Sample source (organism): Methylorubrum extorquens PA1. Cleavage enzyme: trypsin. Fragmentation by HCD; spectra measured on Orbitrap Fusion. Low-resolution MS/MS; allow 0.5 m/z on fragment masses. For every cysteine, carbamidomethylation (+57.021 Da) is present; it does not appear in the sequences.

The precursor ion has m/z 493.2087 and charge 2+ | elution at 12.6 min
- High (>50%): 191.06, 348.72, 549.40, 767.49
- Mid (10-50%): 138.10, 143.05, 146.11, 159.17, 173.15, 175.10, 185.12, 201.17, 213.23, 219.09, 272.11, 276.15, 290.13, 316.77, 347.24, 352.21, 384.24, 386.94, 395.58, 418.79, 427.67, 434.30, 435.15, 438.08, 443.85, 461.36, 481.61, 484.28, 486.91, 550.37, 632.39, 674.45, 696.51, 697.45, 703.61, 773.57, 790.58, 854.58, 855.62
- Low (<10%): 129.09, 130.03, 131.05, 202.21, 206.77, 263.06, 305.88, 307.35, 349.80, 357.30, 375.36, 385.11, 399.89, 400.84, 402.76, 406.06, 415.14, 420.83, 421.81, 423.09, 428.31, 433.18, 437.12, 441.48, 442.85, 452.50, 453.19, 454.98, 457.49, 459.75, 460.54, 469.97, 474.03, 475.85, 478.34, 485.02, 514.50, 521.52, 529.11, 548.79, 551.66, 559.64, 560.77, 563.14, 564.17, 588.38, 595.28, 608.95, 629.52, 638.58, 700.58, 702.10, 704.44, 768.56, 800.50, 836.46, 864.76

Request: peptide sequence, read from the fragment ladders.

Given a precursor m/z of 493.2087 and a charge of 2+, the neutral mass equals 984.403 Da.

y series | from C-terminus | start H2O + H+ (19.018):
y1 175.10: +156.08 = R
y2 276.15: +101.05 = T
y3 347.24: +71.09 = A
y4 434.30: +87.06 = S
y5 549.40: +115.10 = D
y6 696.51: +147.11 = a mass that would fit F, or M(+15.99)
y7 767.49: +70.98 = A
y8 854.58: +87.09 = S
The gap from the last y ion to the whole peptide (MH+) is 130.83, which corresponds to M

b-ion series, N-terminus onward, starting at 1.007 (a proton):
b2 219.09: +218.08 = a gap consistent with A + F, or A + M(+15.99), or M + S
b3 290.13: +71.04 = A

These steps get as far as MSA{147.11}DSATR, leaving the gaps open.

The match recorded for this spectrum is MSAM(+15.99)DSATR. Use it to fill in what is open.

147.11 = M(+15.99) (calculated 147.035)
Total: 984.400 Da calculated, 984.403 Da from the precursor.

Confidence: confident, 99%
Peak annotations: 175.10 y1; 276.15 y2; 347.24 y3; 434.30 y4; 549.40 y5; 696.51 y6; 348.72 y6^2+; 767.49 y7; 384.24 y7^2+; 854.58 y8; 219.09 b2; 290.13 b3; 836.46 y8-18; 201.17 b2-18; 272.11 b3-18; 191.06 a2; 484.28 precursor-18^2+; 435.15 y4 13C; 550.37 y5 13C; 697.45 y6 13C; 768.56 y7 13C; 855.62 y8 13C